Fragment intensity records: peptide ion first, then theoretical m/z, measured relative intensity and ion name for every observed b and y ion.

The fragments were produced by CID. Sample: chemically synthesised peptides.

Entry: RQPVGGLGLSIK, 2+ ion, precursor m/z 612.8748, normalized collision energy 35
260.1969 17 "y_2"; 285.1670 17 "b_2"; 347.2289 35 "y_3"; 354.7112 6 "b_7^2";
382.2197 1 "b_3"; 383.2219 14 "b_8^2"; 422.2686 1 "y_9^2"; 439.7640 12 "b_9^2";
460.3130 17 "y_4"; 481.2881 28 "b_4"; 483.2800 28 "b_10^2"; 517.3344 36 "y_5";
538.3096 10 "b_5"; 539.8220 3 "b_11^2"; 595.3311 24 "b_6"; 630.4185 4 "y_6";
687.4399 6 "y_7"; 708.4152 51 "b_7"; 744.4614 19 "y_8"; 765.4366 54 "b_8";
843.5298 1 "y_9"; 878.5207 72 "b_9"; 940.5826 38 "y_10"; 965.5527 89 "b_10";
1068.6411 15 "y_11"; 1078.6367 100 "b_11"

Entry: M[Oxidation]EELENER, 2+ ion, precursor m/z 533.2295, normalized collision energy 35
175.1190 7 "y_1"; 277.0853 50 "b_2"; 304.1616 11 "y_2"; 395.1905 7 "y_6^2";
406.1279 71 "b_3"; 418.2045 61 "y_3"; 459.7118 7 "y_7^2"; 519.2119 39 "b_4";
547.2471 68 "y_4"; 648.2545 14 "b_5"; 660.3311 100 "y_5"; 762.2974 7 "b_6";
789.3737 96 "y_6"; 891.3400 7 "b_7"; 918.4163 11 "y_7"

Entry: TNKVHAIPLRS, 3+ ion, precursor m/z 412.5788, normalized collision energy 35
216.0979 7 "b_2"; 236.6475 16 "y_4^2"; 290.6637 4 "b_5^2"; 293.1896 2 "y_5^2";
326.1823 13 "b_6^2"; 375.2350 4 "y_3"; 382.7243 25 "b_7^2"; 397.2376 4 "y_7^2";
446.7718 3 "y_8^2"; 472.2878 100 "y_4"; 510.8193 12 "y_9^2"; 565.8433 2 "b_10^2";
567.8408 5 "y_10^2"; 580.3202 5 "b_5"; 585.3719 7 "y_5"; 651.3573 7 "b_6";
656.4090 6 "y_6"; 764.4413 3 "b_7"

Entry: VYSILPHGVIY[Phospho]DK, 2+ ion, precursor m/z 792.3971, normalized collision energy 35
263.1390 2 "b_2"; 350.1711 4 "b_3"; 456.2048 3 "y_7^2"; 463.2551 4 "b_4";
504.7311 1 "y_8^2"; 505.1694 14 "y_3"; 561.2732 3 "y_9^2"; 576.3392 4 "b_5";
618.2535 12 "y_4"; 661.3312 27 "y_11^2"; 717.3219 2 "y_5"; 719.3444 2 "b_12^2";
742.8629 17 "y_12^2"; 774.3433 21 "y_6"; 810.4509 2 "b_7"; 867.4723 2 "b_8";
911.4023 7 "y_7"; 966.5407 6 "b_9"; 1008.4550 100 "y_8"; 1079.6248 8 "b_10";
1121.5391 20 "y_9"; 1234.6232 3 "y_10"; 1321.6552 6 "y_11"; 1322.6544 4 "b_11";
1437.6814 4 "b_12"

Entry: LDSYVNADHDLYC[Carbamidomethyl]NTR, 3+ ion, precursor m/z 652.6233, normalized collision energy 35
229.1183 6 "b_2"; 316.1503 2 "b_3"; 357.1554 2 "y_5^2"; 390.2096 2 "y_3";
479.2137 1 "b_4"; 539.7404 3 "y_8^2"; 550.2402 8 "y_4"; 578.2820 2 "b_5";
597.2538 3 "y_9^2"; 622.2831 3 "b_11^2"; 632.7724 4 "y_10^2"; 689.7939 21 "y_11^2";
703.8148 1 "b_12^2"; 713.3035 7 "y_5"; 739.3281 51 "y_12^2"; 820.8597 10 "y_13^2";
826.3876 2 "y_6"; 840.8516 1 "b_14^2"; 864.3757 100 "y_14^2"; 921.8892 21 "y_15^2"

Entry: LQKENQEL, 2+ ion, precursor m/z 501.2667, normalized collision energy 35
242.1499 45 "b_2"; 261.1445 4 "y_2"; 370.2449 7 "b_3"; 371.1981 12 "b_6^2";
380.6954 3 "y_6^2"; 389.2031 4 "y_3"; 435.7194 87 "b_7^2"; 444.7247 47 "y_7^2";
613.3304 10 "b_5"; 632.2886 7 "y_5"; 741.3890 25 "b_6"; 760.3835 100 "y_6";
870.4316 8 "b_7"; 888.4421 6 "y_7"

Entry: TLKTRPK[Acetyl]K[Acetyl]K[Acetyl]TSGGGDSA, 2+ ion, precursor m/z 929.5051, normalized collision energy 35
343.2340 2 "b_3"; 411.1854 1 "y_9^2"; 444.2816 5 "b_4"; 463.1783 7 "y_6";
550.2103 14 "y_7"; 581.2910 1 "y_11^2"; 600.3828 30 "b_5"; 604.3797 3 "b_9^2";
629.8173 1 "y_12^2"; 651.2580 12 "y_8"; 654.9036 5 "b_10^2"; 697.4355 4 "b_6";
698.4196 15 "b_11^2"; 726.9303 14 "b_12^2"; 755.4410 9 "b_13^2"; 758.3917 2 "y_14^2";
783.9517 12 "b_14^2"; 821.3635 11 "y_9"; 822.4392 51 "y_15^2"; 841.4652 100 "b_15^2";
867.5411 37 "b_7"; 884.9813 62 "b_16^2"; 991.4691 12 "y_10"; 1037.6466 36 "b_8";
1207.7521 53 "b_9"; 1258.6273 27 "y_12"; 1308.7998 27 "b_10"; 1395.8318 14 "b_11";
1414.7285 14 "y_13"; 1452.8533 5 "b_12"; 1515.7761 12 "y_14"; 1643.8711 2 "y_15"

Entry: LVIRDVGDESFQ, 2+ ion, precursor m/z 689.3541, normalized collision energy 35
213.1598 1 "b_2"; 294.1448 22 "y_2"; 326.2438 2 "b_3"; 381.1768 11 "y_3";
482.3449 12 "b_4"; 510.2195 9 "y_4"; 526.7358 2 "y_9^2"; 542.7853 16 "b_10^2";
583.2778 15 "y_10^2"; 597.3719 20 "b_5"; 616.3195 78 "b_11^2"; 625.2464 30 "y_5";
632.8120 6 "y_11^2"; 682.2679 6 "y_6"; 696.4403 25 "b_6"; 753.4617 19 "b_7";
781.3363 5 "y_7"; 868.4887 28 "b_8"; 896.3632 12 "y_8"; 997.5313 46 "b_9";
1052.4644 9 "y_9"; 1084.5634 54 "b_10"; 1165.5483 12 "y_10"; 1231.6317 100 "b_11"

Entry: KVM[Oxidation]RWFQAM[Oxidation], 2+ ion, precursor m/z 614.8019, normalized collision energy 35
237.0903 21 "y_2"; 365.1489 7 "y_3"; 496.7604 36 "b_7^2"; 512.2173 14 "y_4";
531.3072 14 "b_4"; 532.2789 100 "b_8^2"; 550.7545 79 "y_8^2"; 717.3865 14 "b_5";
854.3978 7 "y_6"; 864.4549 29 "b_6"; 992.5135 21 "b_7"; 1001.4332 21 "y_7";
1063.5505 14 "b_8"; 1100.5016 21 "y_8"

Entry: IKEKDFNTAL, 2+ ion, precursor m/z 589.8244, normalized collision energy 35
203.1390 4 "y_2"; 242.1863 15 "b_2"; 304.1867 3 "y_3"; 371.2289 11 "b_3";
418.2296 3 "y_4"; 438.2347 3 "b_7^2"; 488.7585 22 "b_8^2"; 499.3239 12 "b_4";
524.2771 100 "b_9^2"; 533.2824 34 "y_9^2"; 565.2980 12 "y_5"; 614.3508 15 "b_5";
761.4192 13 "b_6"; 808.4199 9 "y_7"; 875.4622 14 "b_7"; 937.4625 46 "y_8";
976.5098 11 "b_8"; 1047.5470 5 "b_9"; 1065.5575 2 "y_9"

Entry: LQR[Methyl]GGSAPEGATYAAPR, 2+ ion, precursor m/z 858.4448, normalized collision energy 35
272.1717 7 "y_2"; 343.2088 5 "y_3"; 412.2667 12 "b_3"; 414.2459 6 "y_4";
455.7407 2 "b_9^2"; 468.2327 2 "y_9^2"; 469.2881 3 "b_4"; 484.2514 2 "b_10^2";
516.7591 7 "y_10^2"; 519.7700 4 "b_11^2"; 526.3096 4 "b_5"; 552.2776 3 "y_11^2";
570.2938 3 "b_12^2"; 577.3093 14 "y_5"; 595.7936 6 "y_12^2"; 613.3416 6 "b_6";
624.3044 1 "y_13^2"; 651.8255 5 "b_13^2"; 652.8151 3 "y_14^2"; 678.3569 15 "y_6";
684.3787 19 "b_7"; 687.3441 7 "b_14^2"; 737.8735 9 "y_15^2"; 749.3940 7 "y_7";
771.3890 3 "b_16^2"; 781.4315 5 "b_8"; 801.9028 7 "y_16^2"; 806.4155 97 "y_8";
910.4741 60 "b_9"; 935.4581 6 "y_9"; 967.4955 3 "b_10"; 1032.5109 100 "y_10";
1038.5327 10 "b_11"; 1103.5480 28 "y_11"; 1139.5803 7 "b_12"; 1190.5801 13 "y_12";
1247.6014 27 "y_13"; 1302.6437 7 "b_13"; 1304.6229 93 "y_14"; 1373.6808 19 "b_14";
1444.7179 49 "b_15"; 1541.7706 6 "b_16"